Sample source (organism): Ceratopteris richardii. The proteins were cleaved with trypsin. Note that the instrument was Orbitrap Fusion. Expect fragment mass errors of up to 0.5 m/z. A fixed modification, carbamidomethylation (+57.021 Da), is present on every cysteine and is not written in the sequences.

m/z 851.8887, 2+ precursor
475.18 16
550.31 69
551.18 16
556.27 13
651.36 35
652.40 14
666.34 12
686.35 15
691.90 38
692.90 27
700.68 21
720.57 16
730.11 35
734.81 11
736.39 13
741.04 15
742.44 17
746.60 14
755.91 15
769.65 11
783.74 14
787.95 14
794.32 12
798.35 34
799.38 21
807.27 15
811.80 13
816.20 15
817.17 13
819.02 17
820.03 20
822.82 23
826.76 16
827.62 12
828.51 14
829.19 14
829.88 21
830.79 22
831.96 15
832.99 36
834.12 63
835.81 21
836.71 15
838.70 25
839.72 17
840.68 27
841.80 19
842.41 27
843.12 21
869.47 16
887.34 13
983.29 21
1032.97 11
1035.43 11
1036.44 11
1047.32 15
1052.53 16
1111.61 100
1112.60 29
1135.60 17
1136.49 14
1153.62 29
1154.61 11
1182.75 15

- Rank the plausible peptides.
  1) EDYLAQNAFTPYDR - 0.99

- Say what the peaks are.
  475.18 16 ?
550.31 69 y4+
551.18 16 y4+ M+1
556.27 13 ?
651.36 35 y5+
652.40 14 y5+ M+1
666.34 12 ?
686.35 15 ?
691.90 38 ?
692.90 27 ?
700.68 21 ?
720.57 16 ?
730.11 35 y12++
734.81 11 ?
736.39 13 ?
741.04 15 ?
742.44 17 ?
746.60 14 ?
755.91 15 ?
769.65 11 ?
783.74 14 ?
787.95 14 ?
794.32 12 ?
798.35 34 y6+
799.38 21 y6+ M+1
807.27 15 ?
811.80 13 ?
816.20 15 ?
817.17 13 ?
819.02 17 ?
820.03 20 ?
822.82 23 ?
826.76 16 ?
827.62 12 ?
828.51 14 ?
829.19 14 ?
829.88 21 ?
830.79 22 ?
831.96 15 ?
832.99 36 ?
834.12 63 ?
835.81 21 ?
836.71 15 ?
838.70 25 ?
839.72 17 ?
840.68 27 ?
841.80 19 ?
842.41 27 ?
843.12 21 p-H2O++
869.47 16 y7+
887.34 13 b8-H2O+
983.29 21 ?
1032.97 11 ?
1035.43 11 b9-NH3+
1036.44 11 ?
1047.32 15 ?
1052.53 16 b9+
1111.61 100 y9+
1112.60 29 y9+ M+1
1135.60 17 b10-H2O+
1136.49 14 ?
1153.62 29 b10+
1154.61 11 b10+ M+1
1182.75 15 y10+

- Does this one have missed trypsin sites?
  Zero.

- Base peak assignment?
  Assignment for m/z 1111.61: y9+, i.e. the last 9 residues (QNAFTPYDR), charge 1+.